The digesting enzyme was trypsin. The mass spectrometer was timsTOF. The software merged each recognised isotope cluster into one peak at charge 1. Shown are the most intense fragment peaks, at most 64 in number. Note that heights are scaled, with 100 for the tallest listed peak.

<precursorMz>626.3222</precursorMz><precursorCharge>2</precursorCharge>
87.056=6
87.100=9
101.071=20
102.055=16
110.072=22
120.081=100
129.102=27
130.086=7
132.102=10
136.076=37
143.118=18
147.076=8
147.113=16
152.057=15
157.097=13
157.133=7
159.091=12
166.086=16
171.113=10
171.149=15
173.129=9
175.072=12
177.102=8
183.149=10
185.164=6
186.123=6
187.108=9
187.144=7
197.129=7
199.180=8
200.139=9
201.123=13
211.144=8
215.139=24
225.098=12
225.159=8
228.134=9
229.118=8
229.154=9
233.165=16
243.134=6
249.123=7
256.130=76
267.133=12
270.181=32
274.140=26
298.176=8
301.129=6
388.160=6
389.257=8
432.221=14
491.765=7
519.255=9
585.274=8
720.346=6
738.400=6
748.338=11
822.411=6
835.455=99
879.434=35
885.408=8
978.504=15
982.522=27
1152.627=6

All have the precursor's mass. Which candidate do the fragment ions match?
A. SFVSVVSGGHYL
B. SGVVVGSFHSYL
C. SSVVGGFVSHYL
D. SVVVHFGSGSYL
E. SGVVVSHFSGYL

Pick C, SSVVGGFVSHYL. The number of matched b and y ions is 2 for A, 2 for B, 8 for C, 2 for D and 1 for E.

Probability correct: 0.99
Labelled peaks: 132.102 is y1, 432.221 is y3, 519.255 is y4, 822.411 is y7, 879.434 is y8, 978.504 is y9, 175.072 is b2, 274.140 is b3, 256.130 is b3-H2O, 147.076 is a2, 388.160 is int(SHY), 110.072 is imm. H, 120.081 is imm. F, 136.076 is imm. Y